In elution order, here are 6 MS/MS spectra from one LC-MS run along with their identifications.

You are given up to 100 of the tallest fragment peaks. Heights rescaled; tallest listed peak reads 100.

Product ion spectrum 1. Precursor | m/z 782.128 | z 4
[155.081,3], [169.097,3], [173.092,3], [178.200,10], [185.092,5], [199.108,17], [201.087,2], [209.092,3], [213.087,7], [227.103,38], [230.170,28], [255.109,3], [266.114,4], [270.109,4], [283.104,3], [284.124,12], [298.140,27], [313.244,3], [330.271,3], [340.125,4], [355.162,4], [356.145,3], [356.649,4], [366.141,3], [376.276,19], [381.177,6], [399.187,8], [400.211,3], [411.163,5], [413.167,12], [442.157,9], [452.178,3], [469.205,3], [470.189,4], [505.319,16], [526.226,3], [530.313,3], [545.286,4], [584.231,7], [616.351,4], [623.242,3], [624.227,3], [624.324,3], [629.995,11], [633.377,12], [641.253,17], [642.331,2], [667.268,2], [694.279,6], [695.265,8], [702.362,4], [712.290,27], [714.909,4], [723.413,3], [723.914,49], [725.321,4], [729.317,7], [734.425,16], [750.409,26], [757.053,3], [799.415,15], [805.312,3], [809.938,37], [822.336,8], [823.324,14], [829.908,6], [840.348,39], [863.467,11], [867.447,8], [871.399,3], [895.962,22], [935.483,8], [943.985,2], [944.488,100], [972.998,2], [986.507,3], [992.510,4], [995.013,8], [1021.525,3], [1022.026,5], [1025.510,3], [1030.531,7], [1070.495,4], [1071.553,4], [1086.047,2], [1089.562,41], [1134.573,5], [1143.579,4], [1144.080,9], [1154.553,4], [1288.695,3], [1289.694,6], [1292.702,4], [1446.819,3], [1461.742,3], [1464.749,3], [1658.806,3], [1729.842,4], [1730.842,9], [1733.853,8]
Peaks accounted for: 376.276 (y1), 505.319 (y2), 633.377 (y3), 734.425 (y4), 863.467 (y5), 992.510 (y6), 1089.562 (y7), 545.286 (y7^2+), 1446.819 (y8), 723.914 (y8^2+), 809.938 (y10^2+), 867.447 (y11^2+), 895.962 (y12^2+), 944.488 (y13^2+), 629.995 (y13^3+), 995.013 (y14^2+), 1030.531 (y15^2+), 1143.579 (y17^2+), 213.087 (b2), 284.124 (b3), 413.167 (b4), 470.189 (b5), 584.231 (b6), 641.253 (b7), 712.290 (b8), 840.348 (b9), 616.351 (y3-17), 1071.553 (y7-18), 714.909 (y8-18^2+), 935.483 (y13-18^2+), 986.507 (y14-17^2+), 1021.525 (y15-18^2+), 1022.026 (y15-17^2+), 1086.047 (y16-18^2+), 1134.573 (y17-18^2+), 266.114 (b3-18), 452.178 (b5-18), 623.242 (b7-18), 624.227 (b7-17), 694.279 (b8-18), 695.265 (b8-17), 822.336 (b9-18), 823.324 (b9-17), 185.092 (a2), 155.081 (PG internal), 169.097 (PA internal), 173.092 (AT internal), 199.108 (TP internal), 201.087 (AE internal), 209.092 (PE-18 internal), 227.103 (PE internal), 270.109 (PGD internal), 298.140 (PAE internal), 355.162 (QPE internal), 356.145 (PEE internal), 399.187 (PEAT internal), 442.157 (PGDGD internal), 469.205 (PAEGN internal), 526.226 (PAEGNG internal), 530.313 (GDK[TMT6plex] internal), 799.415 (PGDGDK[TMT6plex] internal), 230.170 (whole tag), 1144.080 (y17^2+ iso1)
Sequence: DPAEGNGAQPEATPGDGDK[TMT6plex]PEETQEK[TMT6plex], 99%

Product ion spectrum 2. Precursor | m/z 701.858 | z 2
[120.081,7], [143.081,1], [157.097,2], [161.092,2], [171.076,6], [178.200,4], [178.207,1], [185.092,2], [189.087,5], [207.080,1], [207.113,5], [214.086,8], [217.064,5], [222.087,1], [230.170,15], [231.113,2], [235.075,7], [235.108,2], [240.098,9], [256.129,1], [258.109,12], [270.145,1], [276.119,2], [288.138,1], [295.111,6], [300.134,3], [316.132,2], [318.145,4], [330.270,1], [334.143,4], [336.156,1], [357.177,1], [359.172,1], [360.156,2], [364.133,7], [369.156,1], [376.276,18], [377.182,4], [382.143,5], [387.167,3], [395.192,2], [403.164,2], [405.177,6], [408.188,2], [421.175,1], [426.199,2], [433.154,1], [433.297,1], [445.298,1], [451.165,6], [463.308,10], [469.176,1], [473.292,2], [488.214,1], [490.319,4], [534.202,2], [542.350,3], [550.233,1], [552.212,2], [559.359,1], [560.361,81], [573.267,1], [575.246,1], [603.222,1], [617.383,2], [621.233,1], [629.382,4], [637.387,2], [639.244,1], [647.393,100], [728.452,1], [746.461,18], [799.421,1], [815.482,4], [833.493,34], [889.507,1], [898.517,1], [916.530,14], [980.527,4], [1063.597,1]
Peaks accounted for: 376.276 (y1), 463.308 (y2), 560.361 (y3), 647.393 (y4), 746.461 (y5), 833.493 (y6), 980.527 (y7), 189.087 (b2), 276.119 (b3), 445.298 (y2-18), 542.350 (y3-18), 629.382 (y4-18), 728.452 (y5-18), 815.482 (y6-18), 916.530 (y7-64), 1063.597 (y8-64), 171.076 (b2-18), 258.109 (b3-18), 405.177 (b4-18), 552.212 (b5-18), 639.244 (b6-18), 161.092 (a2), 157.097 (SP-28 internal), 185.092 (SP internal), 207.080 (M[Oxidation]S-28 internal), 207.113 (SF-28 internal), 217.064 (M[Oxidation]S-18 internal), 235.075 (M[Oxidation]S internal), 235.108 (SF internal), 295.111 (FM[Oxidation] internal), 316.132 (M[Oxidation]SV-18 internal), 318.145 (TSF-18 internal), 334.143 (M[Oxidation]SV internal), 336.156 (TSF internal), 364.133 (SFM[Oxidation]-18 internal), 382.143 (SFM[Oxidation] internal), 421.175 (M[Oxidation]SVS internal), 469.176 (SFM[Oxidation]S internal), 120.081 (immonium F), 230.170 (whole tag)
Sequence: STSFM[Oxidation]SVSPSK[TMT6plex], 99%

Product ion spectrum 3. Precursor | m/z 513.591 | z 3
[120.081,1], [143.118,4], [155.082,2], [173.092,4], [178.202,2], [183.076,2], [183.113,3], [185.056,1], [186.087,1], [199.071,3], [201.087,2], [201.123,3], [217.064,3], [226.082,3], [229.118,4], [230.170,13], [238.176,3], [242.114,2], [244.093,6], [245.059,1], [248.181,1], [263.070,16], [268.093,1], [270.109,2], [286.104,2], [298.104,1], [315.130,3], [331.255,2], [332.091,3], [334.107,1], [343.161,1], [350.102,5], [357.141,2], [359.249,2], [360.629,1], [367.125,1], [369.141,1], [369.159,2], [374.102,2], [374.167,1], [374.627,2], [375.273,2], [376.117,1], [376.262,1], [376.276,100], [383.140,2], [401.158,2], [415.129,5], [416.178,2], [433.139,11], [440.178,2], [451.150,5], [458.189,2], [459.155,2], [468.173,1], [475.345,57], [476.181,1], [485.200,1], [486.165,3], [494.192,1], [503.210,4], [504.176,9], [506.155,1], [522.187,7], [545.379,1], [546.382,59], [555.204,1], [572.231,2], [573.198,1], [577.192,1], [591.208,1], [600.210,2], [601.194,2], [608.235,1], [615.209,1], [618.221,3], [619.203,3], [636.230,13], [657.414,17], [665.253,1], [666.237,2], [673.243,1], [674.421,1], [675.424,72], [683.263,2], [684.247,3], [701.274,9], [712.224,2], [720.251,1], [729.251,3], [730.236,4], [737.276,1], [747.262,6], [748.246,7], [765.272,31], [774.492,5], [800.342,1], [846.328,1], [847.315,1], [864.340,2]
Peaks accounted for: 376.276 (y1), 475.345 (y2), 238.176 (y2^2+), 546.382 (y3), 675.424 (y4), 774.492 (y5), 263.070 (b2), 350.102 (b3), 451.150 (b4), 522.187 (b5), 636.230 (b6), 765.272 (b7), 864.340 (b8), 359.249 (y1-17), 657.414 (y4-18), 199.071 (b2-64), 245.059 (b2-18), 286.104 (b3-64), 332.091 (b3-18), 433.139 (b4-18), 458.189 (b5-64), 504.176 (b5-18), 572.231 (b6-64), 618.221 (b6-18), 619.203 (b6-17), 701.274 (b7-64), 747.262 (b7-18), 748.246 (b7-17), 800.342 (b8-64), 846.328 (b8-18), 847.315 (b8-17), 494.192 (a5), 608.235 (a6), 737.276 (a7), 155.082 (TA-18 internal), 173.092 (TA internal), 183.076 (EA-18 internal), 186.087 (AN internal), 201.087 (EA internal), 201.123 (EV-28 internal), 226.082 (NE-18 internal), 229.118 (EV internal), 244.093 (NE internal), 315.130 (ANE internal), 343.161 (NEV internal), 374.167 (STAN internal), 416.178 (TANE internal), 230.170 (whole tag)
Sequence: M[Oxidation]DSTANEVEAVK[TMT6plex], 99%

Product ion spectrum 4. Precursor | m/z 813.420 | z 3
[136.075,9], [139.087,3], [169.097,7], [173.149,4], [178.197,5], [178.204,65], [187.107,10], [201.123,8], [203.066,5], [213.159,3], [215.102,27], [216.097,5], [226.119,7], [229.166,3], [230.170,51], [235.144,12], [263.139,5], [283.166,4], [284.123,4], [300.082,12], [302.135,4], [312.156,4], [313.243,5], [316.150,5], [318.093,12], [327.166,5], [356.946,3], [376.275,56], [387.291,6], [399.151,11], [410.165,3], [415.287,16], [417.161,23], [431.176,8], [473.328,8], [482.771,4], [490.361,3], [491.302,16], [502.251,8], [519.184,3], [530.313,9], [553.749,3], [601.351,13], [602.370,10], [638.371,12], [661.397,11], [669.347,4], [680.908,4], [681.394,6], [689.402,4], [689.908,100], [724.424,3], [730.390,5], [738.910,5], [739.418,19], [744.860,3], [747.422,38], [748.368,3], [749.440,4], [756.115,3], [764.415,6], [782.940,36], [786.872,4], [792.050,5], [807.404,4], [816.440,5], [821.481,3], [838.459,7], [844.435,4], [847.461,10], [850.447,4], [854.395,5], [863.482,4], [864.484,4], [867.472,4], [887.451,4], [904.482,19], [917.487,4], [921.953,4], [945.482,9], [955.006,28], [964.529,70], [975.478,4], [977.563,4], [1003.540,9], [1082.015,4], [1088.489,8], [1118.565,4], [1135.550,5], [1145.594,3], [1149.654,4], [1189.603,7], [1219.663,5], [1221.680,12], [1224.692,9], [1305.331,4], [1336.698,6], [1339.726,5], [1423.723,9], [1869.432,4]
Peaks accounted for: 376.275 (y1), 491.302 (y2), 638.371 (y3), 739.418 (y4), 867.472 (y5), 964.529 (y6), 482.771 (y6^2+), 661.397 (y7^2+), 689.908 (y8^2+), 747.422 (y9^2+), 782.940 (y10^2+), 847.461 (y11^2+), 904.482 (y12^2+), 955.006 (y13^2+), 215.102 (b2), 302.135 (b3), 417.161 (b4), 850.447 (y5-17), 680.908 (y8-18^2+), 681.394 (y8-17^2+), 738.910 (y9-17^2+), 838.459 (y11-18^2+), 284.123 (b3-18), 399.151 (b4-18), 187.107 (a2), 203.066 (DS internal), 216.097 (TN internal), 226.119 (PQ internal), 300.082 (DSD-18 internal), 316.150 (SDI internal), 318.093 (DSD internal), 327.166 (PQT internal), 387.291 (GK[TMT6plex]-28 internal), 415.287 (GK[TMT6plex] internal), 431.176 (DSDI internal), 530.313 (DGK[TMT6plex] internal), 601.351 (ADGK[TMT6plex] internal), 230.170 (whole tag)
Sequence: VDSDITNEADGK[TMT6plex]PQTFDK[TMT6plex], 99%

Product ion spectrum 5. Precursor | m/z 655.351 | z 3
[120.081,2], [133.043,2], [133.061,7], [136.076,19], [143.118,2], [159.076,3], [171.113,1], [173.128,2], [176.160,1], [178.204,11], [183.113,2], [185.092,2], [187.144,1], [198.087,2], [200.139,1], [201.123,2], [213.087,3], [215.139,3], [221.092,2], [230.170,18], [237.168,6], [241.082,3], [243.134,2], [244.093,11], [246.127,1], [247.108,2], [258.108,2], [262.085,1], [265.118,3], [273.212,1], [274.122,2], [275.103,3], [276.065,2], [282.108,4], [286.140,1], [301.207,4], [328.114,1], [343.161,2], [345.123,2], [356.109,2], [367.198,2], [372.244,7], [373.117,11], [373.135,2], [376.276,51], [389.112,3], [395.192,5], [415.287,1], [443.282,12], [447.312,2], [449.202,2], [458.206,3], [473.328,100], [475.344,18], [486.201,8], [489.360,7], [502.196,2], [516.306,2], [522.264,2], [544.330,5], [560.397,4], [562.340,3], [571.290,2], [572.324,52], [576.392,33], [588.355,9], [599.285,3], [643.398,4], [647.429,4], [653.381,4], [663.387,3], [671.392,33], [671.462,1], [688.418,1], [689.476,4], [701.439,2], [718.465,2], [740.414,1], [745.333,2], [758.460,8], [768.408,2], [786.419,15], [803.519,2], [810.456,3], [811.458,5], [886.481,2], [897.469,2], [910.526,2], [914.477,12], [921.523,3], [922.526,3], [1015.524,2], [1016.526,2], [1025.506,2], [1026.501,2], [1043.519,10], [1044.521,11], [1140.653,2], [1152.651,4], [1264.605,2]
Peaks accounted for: 376.276 (y1), 473.328 (y2), 237.168 (y2^2+), 588.355 (y3), 701.439 (y4), 758.460 (y5), 921.523 (y6), 301.207 (b1), 372.244 (b2), 443.282 (b3), 572.324 (b4), 671.392 (b5), 786.419 (b6), 914.477 (b7), 1043.519 (b8), 653.381 (b5-18), 768.408 (b6-18), 1025.506 (b8-18), 1026.501 (b8-17), 273.212 (a1), 415.287 (a3), 544.330 (a4), 643.398 (a5), 886.481 (a7), 1015.524 (a8), 143.118 (GL-28 internal), 171.113 (GL internal), 185.092 (DP-28 internal), 213.087 (DP internal), 221.092 (YG internal), 244.093 (N[Deamidated]Q internal), 258.108 (QE internal), 286.140 (GLD internal), 343.161 (VN[Deamidated]Q internal), 373.135 (N[Deamidated]QE internal), 449.202 (YGLD internal), 136.076 (immonium Y), 230.170 (whole tag), 922.526 (y6 iso1), 1016.526 (a8 iso1), 1044.521 (b8 iso1)
Sequence: [TMT6plex]-AAAEVN[Deamidated]QEYGLDPK[TMT6plex], 99%

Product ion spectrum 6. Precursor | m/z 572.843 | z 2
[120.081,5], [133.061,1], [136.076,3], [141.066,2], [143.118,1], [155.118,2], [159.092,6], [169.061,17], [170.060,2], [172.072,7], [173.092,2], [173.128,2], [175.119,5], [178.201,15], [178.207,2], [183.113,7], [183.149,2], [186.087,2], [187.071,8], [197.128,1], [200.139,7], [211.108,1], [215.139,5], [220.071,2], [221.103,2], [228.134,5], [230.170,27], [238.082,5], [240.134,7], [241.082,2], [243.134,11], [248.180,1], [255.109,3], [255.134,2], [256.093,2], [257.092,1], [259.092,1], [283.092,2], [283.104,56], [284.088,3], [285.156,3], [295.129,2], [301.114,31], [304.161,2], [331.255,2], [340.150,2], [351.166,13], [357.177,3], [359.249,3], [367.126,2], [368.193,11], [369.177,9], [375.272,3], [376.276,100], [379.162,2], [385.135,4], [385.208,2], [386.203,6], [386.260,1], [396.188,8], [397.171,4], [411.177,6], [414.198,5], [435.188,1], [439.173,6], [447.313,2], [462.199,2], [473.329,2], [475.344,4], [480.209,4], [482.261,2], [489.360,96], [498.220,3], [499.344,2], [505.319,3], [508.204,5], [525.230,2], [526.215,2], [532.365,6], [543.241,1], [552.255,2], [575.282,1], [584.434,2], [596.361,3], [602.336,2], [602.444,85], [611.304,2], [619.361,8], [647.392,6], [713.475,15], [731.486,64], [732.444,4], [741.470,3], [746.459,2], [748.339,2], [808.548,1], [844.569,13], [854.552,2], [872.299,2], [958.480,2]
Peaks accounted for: 376.276 (y1), 489.360 (y2), 602.444 (y3), 731.486 (y4), 844.569 (y5), 187.071 (b2), 301.114 (b3), 414.198 (b4), 543.241 (b5), 359.249 (y1-17), 584.434 (y3-18), 713.475 (y4-18), 169.061 (b2-18), 283.104 (b3-18), 284.088 (b3-17), 396.188 (b4-18), 397.171 (b4-17), 525.230 (b5-18), 526.215 (b5-17), 386.203 (a4), 172.072 (GN internal), 200.139 (NL-28 internal), 215.139 (LE-28 internal), 228.134 (NL internal), 243.134 (LE internal), 285.156 (GNL internal), 357.177 (NLE internal), 230.170 (whole tag)
Sequence: EGNLELLK[TMT6plex], 99%

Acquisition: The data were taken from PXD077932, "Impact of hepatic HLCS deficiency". Biological source: Mus musculus. Conditions of this sample: run type: fraction series; material: liver; genotype: Hlcs floxed; time: 24 h fasted; tmt mix: eGFP-injected control and iCre-injected Hlcs liver knockout; fraction: 20. The protease used was trypsin. Instrument used: Orbitrap Fusion Lumos. Fragmentation used: HCD.